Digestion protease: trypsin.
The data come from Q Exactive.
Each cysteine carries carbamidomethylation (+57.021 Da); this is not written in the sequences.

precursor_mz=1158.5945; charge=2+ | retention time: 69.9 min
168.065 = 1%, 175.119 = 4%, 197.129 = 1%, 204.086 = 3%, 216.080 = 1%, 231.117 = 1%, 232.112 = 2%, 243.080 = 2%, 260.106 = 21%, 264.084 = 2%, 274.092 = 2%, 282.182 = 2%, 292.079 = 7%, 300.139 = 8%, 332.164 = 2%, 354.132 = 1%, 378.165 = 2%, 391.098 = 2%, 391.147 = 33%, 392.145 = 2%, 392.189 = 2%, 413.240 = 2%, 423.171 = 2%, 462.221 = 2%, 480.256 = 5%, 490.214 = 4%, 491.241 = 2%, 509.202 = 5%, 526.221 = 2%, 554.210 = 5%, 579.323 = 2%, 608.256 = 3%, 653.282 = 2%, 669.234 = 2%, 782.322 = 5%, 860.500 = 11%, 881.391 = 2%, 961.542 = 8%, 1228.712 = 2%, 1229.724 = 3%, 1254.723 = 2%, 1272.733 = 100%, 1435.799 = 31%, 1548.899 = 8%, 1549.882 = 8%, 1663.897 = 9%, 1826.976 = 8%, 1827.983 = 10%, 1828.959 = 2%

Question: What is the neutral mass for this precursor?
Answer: Mass (neutral) 2315.174 Da, computed as (m/z − 1.00728) × 2.

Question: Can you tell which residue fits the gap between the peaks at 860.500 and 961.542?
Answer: The spacing of 101.042 matches threonine (T), whose residue mass is 101.048.

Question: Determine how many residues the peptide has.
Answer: 20 residues.

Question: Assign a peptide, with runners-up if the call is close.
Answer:
1. VCMVYDLYPTLTPLAVAYAR, confident

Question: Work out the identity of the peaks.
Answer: 175.12 [y1], 231.12 [internal MV], 232.11 [a2], 260.11 [b2], 264.08 [internal CM-CO], 282.18 [internal PLA], 292.08 [internal CM], 378.17 [internal VYD], 391.15 [b3], 392.19 [y3-NH3], 413.24 [internal PTLT], 462.22 [a4], 480.26 [y4], 490.21 [b4], 554.21 [internal CMVY], 579.32 [y5], 653.28 [b5], 860.50 [y8], 881.39 [b7], 961.54 [y9], 1254.72 [y12-H2O], 1272.73 [y12], 1435.80 [y13], 1548.90 [y14], 1663.90 [y15], 1826.98 [y16], 1827.98 [y16 M+1]

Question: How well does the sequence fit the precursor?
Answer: m/z (calc) = 1158.5920; error = +2.2 ppm.

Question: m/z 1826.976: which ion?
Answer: The ion at m/z 1826.976 is y16, corresponding to the last 16 residues (YDLYPTLTPLAVAYAR), charge 1+.

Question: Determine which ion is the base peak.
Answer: m/z 1272.733, ion y12, the last 12 residues (PTLTPLAVAYAR), charge 1+.